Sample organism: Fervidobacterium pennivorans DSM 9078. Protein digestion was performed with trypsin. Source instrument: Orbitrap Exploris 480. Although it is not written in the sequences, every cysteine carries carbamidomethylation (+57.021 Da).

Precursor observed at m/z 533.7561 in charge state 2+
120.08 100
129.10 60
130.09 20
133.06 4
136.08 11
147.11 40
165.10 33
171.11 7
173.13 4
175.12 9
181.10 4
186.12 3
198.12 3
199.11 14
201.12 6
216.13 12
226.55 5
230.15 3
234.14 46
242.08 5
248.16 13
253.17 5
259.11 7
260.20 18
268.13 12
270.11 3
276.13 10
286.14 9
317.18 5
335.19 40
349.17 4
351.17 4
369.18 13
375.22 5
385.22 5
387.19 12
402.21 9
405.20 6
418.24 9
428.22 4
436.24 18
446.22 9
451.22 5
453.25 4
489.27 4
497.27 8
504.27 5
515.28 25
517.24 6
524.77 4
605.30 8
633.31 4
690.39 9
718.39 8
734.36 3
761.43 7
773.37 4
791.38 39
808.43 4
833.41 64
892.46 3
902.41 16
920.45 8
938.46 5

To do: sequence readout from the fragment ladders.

Precursor m/z = 533.7561, charge = 2+, neutral mass = 1065.498 Da.

Start at 19.018 (water plus a proton) and follow the y series from the C-terminus:
y1 147.11: +128.09 = K
y2 260.20: +113.09 = L/I
y3 375.22: +115.02 = D
y4 504.27: +129.05 = E
y5 633.31: +129.04 = E
y6 734.36: +101.05 = T
y7 791.38: +57.02 = G
Going from the last y ion to the whole peptide (MH+): 275.12 = a gap that fits F + Q, or K + M(+15.99) (order open)

These steps get as far as <275.12>GTEEDLK, leaving the gaps open. Leu and Ile weigh the same, so both are written L.

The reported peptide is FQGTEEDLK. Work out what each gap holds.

275.12: FQ, 275.127 by calculation
Peptide mass: 1065.498 Da (calculated).

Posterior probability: 99%
Matched peaks: immonium F 120.08, y1-H2O 129.10, y1-NH3 130.09, y1 147.11, b2-NH3 259.11, y2 260.20, b2 276.13, y3 375.22, y7-H2O^2 387.19, y8-H2O^2 451.22, y4 504.27, y5 633.31, y6 734.36, y7-H2O 773.37, y7 791.38, y8-NH3 902.41